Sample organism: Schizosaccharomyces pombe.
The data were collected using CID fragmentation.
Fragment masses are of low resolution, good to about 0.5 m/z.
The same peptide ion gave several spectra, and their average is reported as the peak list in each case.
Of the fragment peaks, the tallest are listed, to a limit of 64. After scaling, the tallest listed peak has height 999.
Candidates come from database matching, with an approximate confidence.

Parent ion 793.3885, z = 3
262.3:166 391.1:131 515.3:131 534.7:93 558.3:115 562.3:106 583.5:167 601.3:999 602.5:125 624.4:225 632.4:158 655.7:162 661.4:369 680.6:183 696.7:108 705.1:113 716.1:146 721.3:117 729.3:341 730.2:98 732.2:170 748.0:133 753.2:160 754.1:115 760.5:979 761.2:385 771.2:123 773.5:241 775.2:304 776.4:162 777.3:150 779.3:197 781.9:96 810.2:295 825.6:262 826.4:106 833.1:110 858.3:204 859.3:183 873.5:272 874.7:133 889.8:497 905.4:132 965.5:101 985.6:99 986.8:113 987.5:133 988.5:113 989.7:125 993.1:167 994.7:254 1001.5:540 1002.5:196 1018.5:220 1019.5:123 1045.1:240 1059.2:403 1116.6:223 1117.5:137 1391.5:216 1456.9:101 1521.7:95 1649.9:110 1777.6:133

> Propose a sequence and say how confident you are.
Q(-17.03)HAIEVVLQDFQEEQPLEDK
Chance of being right: 99%

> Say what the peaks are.
601.3 y5, 760.5 b7, 1001.5 b9, 889.8 b15++, 1059.2 b18++, 761.2 b13++, 661.4 b6, 729.3 y6, 810.2 y13++, 873.5 b8, 825.6 b14++, 994.7 b17++, 1116.6 b10 or b19++, 1391.5 b12, 858.3 y7, 1002.5 b9 isotope, 262.3 y2, 753.2 y12++, 987.5 y8, 391.1 y3, 558.3 y9++, 1649.9 b14, 696.7 b12++, 562.3 b5, 985.6 b17-H2O++, 730.2 y6 isotope

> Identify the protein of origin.
Small ribosomal subunit protein mS26 (SPBC19F8.05, O60169), residues 194 to 213.

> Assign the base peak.
m/z 601.3 is labelled y5, which refers to the last 5 residues (PLEDK), charge 1+.

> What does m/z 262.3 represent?
m/z 262.3 corresponds to y2, i.e. the last 2 residues (DK), charge 1+.

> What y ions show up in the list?
y2, y3, y5, y6, y7, y8, y9, y12 and y13.